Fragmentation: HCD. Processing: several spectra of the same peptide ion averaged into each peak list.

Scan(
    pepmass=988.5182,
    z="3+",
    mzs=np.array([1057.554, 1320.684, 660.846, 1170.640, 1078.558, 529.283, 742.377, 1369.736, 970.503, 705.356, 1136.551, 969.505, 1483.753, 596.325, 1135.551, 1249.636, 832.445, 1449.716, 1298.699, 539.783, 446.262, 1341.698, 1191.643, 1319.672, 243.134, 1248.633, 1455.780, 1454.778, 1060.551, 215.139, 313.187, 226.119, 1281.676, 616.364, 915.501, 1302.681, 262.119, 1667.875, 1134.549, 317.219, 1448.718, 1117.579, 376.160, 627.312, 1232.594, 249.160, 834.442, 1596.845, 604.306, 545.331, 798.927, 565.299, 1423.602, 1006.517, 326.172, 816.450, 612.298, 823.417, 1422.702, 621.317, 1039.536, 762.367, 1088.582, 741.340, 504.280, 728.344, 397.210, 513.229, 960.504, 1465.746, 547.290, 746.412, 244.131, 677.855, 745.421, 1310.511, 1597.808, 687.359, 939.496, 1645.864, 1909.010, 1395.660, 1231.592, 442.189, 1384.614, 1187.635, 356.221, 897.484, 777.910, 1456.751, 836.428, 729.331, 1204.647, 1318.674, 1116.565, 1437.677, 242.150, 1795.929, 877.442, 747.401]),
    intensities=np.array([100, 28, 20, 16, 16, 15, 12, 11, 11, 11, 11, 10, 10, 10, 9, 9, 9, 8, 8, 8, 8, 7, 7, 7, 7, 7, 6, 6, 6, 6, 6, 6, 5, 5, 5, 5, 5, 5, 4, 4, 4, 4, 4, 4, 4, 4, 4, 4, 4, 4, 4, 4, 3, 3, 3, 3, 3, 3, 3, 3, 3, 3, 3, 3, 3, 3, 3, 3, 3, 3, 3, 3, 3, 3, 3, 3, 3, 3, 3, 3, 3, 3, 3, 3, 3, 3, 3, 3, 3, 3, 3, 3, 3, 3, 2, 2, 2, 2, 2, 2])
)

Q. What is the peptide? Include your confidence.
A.
  E(pyro)LPDHLPLYLEYLSQLPQSEAVEGLK: very strong

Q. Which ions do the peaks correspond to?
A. {"y3": 317.219, "int(LPD)": 326.172, "int(PQSE)": 442.189, "y4": 446.262, "int(PQSEA)": 513.229, "y10++": 529.283, "y5": 545.331, "int(PQSEAV)": 612.298, "y6": 616.364, "y7": 745.421, "y8": 832.445, "b8": 897.484, "y9": 960.504, "y10-H2O": 1039.536, "y10": 1057.554, "b9": 1060.551, "y11": 1170.640, "y12-NH3": 1281.676, "y12": 1298.699, "b11": 1302.681, "b12": 1465.746}

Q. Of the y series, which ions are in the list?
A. y3, y4, y5, y6, y7, y8, y9, y10, y11 and y12.

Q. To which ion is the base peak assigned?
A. The identity of the m/z 1057.554 peak is y10: the last 10 residues (PQSEAVEGLK), charge 1+.

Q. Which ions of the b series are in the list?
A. b8, b9, b11 and b12.